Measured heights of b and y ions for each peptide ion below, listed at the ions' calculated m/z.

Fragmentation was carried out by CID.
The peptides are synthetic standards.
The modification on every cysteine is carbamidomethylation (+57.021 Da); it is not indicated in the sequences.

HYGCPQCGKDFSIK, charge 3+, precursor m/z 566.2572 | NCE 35
260.197 ... 30 y2
301.130 ... 340 b2
347.229 ... 30 y3
358.151 ... 20 b3
372.150 ... 40 b6 2+
397.724 ... 20 y7 2+
452.165 ... 50 b7 2+
477.739 ... 50 y8 2+
480.676 ... 20 b8 2+
494.297 ... 370 y4
518.182 ... 370 b4
541.769 ... 20 y9 2+
544.724 ... 50 b9 2+
590.295 ... 330 y10 2+
602.237 ... 430 b10 2+
609.324 ... 90 y5
615.234 ... 20 b5
670.310 ... 80 y11 2+
675.771 ... 30 b11 2+
698.821 ... 969 y12 2+
719.287 ... 100 b12 2+
737.419 ... 30 y6
743.293 ... 140 b6
775.829 ... 150 b13 2+
780.353 ... 999 y13 2+
794.441 ... 170 y7
903.324 ... 130 b7
954.471 ... 130 y8
960.345 ... 50 b8
1179.583 ... 70 y10

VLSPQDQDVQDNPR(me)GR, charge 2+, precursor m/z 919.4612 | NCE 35
397.245 ... 10 b4
402.257 ... 20 y3
478.257 ... 210 y8 2+
499.310 ... 120 y4
525.303 ... 30 b5
599.800 ... 589 y10 2+
613.353 ... 999 y5
640.330 ... 110 b6
657.313 ... 40 y11 2+
728.380 ... 50 y6
768.389 ... 60 b7
769.869 ... 160 y13 2+
813.385 ... 160 y14 2+
856.438 ... 170 y7
869.927 ... 20 y15 2+
883.416 ... 230 b8
955.507 ... 619 y8
982.484 ... 80 b9
1070.534 ... 30 y9
1110.543 ... 40 b10
1198.592 ... 180 y10
1225.570 ... 400 b11
1339.612 ... 20 b12
1606.782 ... 40 b14
1663.803 ... 20 b15

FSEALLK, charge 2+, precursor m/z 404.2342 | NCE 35
147.113 ... 40 y1
235.108 ... 340 b2
260.197 ... 50 y2
364.150 ... 80 b3
373.281 ... 50 y3
435.187 ... 20 b4
444.318 ... 120 y4
548.271 ... 30 b5
573.361 ... 999 y5
660.393 ... 10 y6
661.356 ... 40 b6

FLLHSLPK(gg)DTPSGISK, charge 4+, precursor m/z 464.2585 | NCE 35
147.113 ... 60 y1
234.145 ... 60 y2
256.155 ... 20 b4 2+
261.160 ... 140 b2
294.671 ... 170 y6 2+
299.671 ... 20 b5 2+
345.195 ... 50 y7 2+
347.229 ... 80 y3
350.875 ... 20 b8 3+
356.213 ... 170 b6 2+
374.244 ... 20 b3
381.872 ... 40 y10 3+
389.217 ... 40 b9 3+
402.709 ... 30 y8 2+
404.250 ... 90 y4
419.566 ... 10 y11 3+
422.900 ... 120 b10 3+
448.577 ... 120 y12 3+
455.250 ... 599 b11 3+
484.261 ... 20 b12 3+
491.282 ... 80 y5
494.263 ... 60 y13 3+
511.303 ... 80 b4
523.777 ... 20 y9 2+
525.808 ... 569 b8 2+
531.958 ... 919 y14 3+
540.963 ... 559 b14 3+
569.974 ... 270 b15 3+
572.304 ... 999 y10 2+
583.322 ... 40 b9 2+
588.335 ... 280 y6
598.335 ... 60 b5
628.846 ... 20 y11 2+
633.846 ... 50 b10 2+
672.362 ... 50 y12 2+
689.383 ... 40 y7
711.419 ... 90 b6
740.891 ... 10 y13 2+
754.399 ... 40 b13 2+
804.410 ... 20 y8

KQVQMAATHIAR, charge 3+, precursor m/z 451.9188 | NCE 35
175.119 ... 74 y1
242.648 ... 11 b4 2+
246.156 ... 168 y2
248.653 ... 305 y4 2+
257.161 ... 32 b2
299.177 ... 231 y5 2+
308.168 ... 21 b5 2+
334.696 ... 95 y6 2+
343.686 ... 53 b6 2+
356.229 ... 84 b3
359.240 ... 442 y3
370.214 ... 53 y7 2+
379.205 ... 32 b7 2+
429.729 ... 116 b8 2+
435.734 ... 158 y8 2+
484.288 ... 147 b4
496.299 ... 431 y4
498.258 ... 116 b9 2+
499.764 ... 63 y9 2+
549.298 ... 389 y10 2+
554.800 ... 53 b10 2+
590.319 ... 42 b11 2+
597.347 ... 326 y5
613.327 ... 999 y11 2+
615.328 ... 116 b5
668.384 ... 294 y6
686.365 ... 95 b6
739.421 ... 179 y7
757.403 ... 105 b7
858.450 ... 74 b8
870.461 ... 147 y8
998.520 ... 63 y9

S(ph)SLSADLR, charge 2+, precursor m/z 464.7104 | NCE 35
175.119 ... 40 y1
255.038 ... 80 b2
288.203 ... 999 y2
337.695 ... 50 y6 2+
368.122 ... 60 b3
403.230 ... 110 y3
455.154 ... 280 b4
474.267 ... 160 y4
526.191 ... 70 b5
561.299 ... 400 y5
641.218 ... 619 b6
674.383 ... 150 y6

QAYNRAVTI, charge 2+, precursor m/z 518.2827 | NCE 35
200.103 ... 59 b2
233.150 ... 999 y2
332.218 ... 47 y3
352.677 ... 12 b6 2+
363.166 ... 47 b3
402.212 ... 129 b7 2+
403.255 ... 35 y4
418.735 ... 35 y7 2+
452.735 ... 576 b8 2+
477.209 ... 12 b4
559.356 ... 47 y5
633.310 ... 24 b5
673.399 ... 106 y6
704.347 ... 59 b6
803.416 ... 799 b7
836.462 ... 188 y7
904.464 ... 47 b8
907.500 ... 12 y8

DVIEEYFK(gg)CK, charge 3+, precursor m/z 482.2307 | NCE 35
215.103 ... 150 b2
328.187 ... 20 b3
430.210 ... 10 y5 2+
457.229 ... 10 b4
494.731 ... 10 y6 2+
549.281 ... 20 y3
559.253 ... 220 y7 2+
615.795 ... 999 y8 2+

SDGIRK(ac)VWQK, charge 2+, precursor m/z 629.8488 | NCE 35
275.171 ... 20 y2
443.767 ... 10 y6 2+
461.251 ... 90 y3
492.767 ... 40 b8 2+
529.273 ... 999 b5
556.796 ... 50 b9 2+
560.319 ... 20 y4
586.333 ... 10 y9 2+
699.378 ... 30 b6
730.425 ... 20 y5
798.447 ... 230 b7
886.526 ... 20 y6
984.526 ... 170 b8
1112.585 ... 140 b9

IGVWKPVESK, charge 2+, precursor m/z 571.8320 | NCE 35
171.113 ... 30 b2
234.145 ... 410 y2
270.181 ... 100 b3
344.205 ... 20 y6 2+
363.187 ... 40 y3
437.245 ... 230 y7 2+
455.263 ... 20 b8 2+
456.261 ... 200 b4
462.256 ... 30 y4
486.779 ... 400 y8 2+
498.779 ... 30 b9 2+
515.290 ... 769 y9 2+
559.309 ... 799 y5
584.355 ... 60 b5
687.404 ... 470 y6
780.477 ... 80 b7
873.483 ... 639 y7
909.519 ... 999 b8
972.551 ... 60 y8
996.551 ... 160 b9
1029.573 ... 50 y9

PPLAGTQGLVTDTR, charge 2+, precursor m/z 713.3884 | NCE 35
276.167 ... 879 y2
308.197 ... 80 b3
379.234 ... 150 b4
381.211 ... 10 y7 2+
391.194 ... 40 y3
436.255 ... 50 b5
445.241 ... 30 y8 2+
492.241 ... 100 y4
495.764 ... 30 y9 2+
524.275 ... 30 y10 2+
537.303 ... 60 b6
559.794 ... 30 y11 2+
591.310 ... 200 y5
616.336 ... 90 y12 2+
664.862 ... 649 y13 2+
665.362 ... 200 b7
704.394 ... 480 y6
722.383 ... 30 b8
761.415 ... 250 y7
835.467 ... 60 b9
889.474 ... 120 y8
934.536 ... 110 b10
990.521 ... 60 y9
1035.583 ... 70 b11
1047.543 ... 290 y10
1118.580 ... 230 y11
1150.610 ... 999 b12
1231.664 ... 80 y12
1251.658 ... 30 b13
1328.717 ... 40 y13

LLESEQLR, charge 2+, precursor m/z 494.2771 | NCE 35
175.119 ... 30 y1
227.175 ... 340 b2
288.203 ... 50 y2
356.218 ... 90 b3
381.193 ... 30 y6 2+
416.262 ... 70 y3
437.735 ... 60 y7 2+
443.250 ... 30 b4
545.304 ... 60 y4
572.293 ... 30 b5
632.336 ... 300 y5
700.351 ... 20 b6
761.379 ... 999 y6
813.435 ... 40 b7
874.463 ... 40 y7

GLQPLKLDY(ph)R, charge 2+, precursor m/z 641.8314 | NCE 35
299.171 ... 30 b3
387.681 ... 10 y5 2+
418.149 ... 999 y2
444.223 ... 10 y6 2+
492.749 ... 250 y7 2+
509.308 ... 20 b5
533.176 ... 40 y3
556.779 ... 10 y8 2+
613.321 ... 60 y9 2+
646.260 ... 20 y4
750.487 ... 20 b7
774.355 ... 80 y5
865.514 ... 749 b8
887.439 ... 30 y6
984.491 ... 460 y7

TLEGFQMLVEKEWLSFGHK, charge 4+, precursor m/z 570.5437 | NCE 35
215.139 ... 50 b2
548.271 ... 10 b5
626.991 ... 10 y15 3+
630.822 ... 20 y10 2+
645.998 ... 150 y16 3+
680.356 ... 60 y11 2+
689.012 ... 999 y17 3+
726.707 ... 30 y18 3+
736.898 ... 30 y12 2+
802.419 ... 30 y13 2+
866.448 ... 10 y14 2+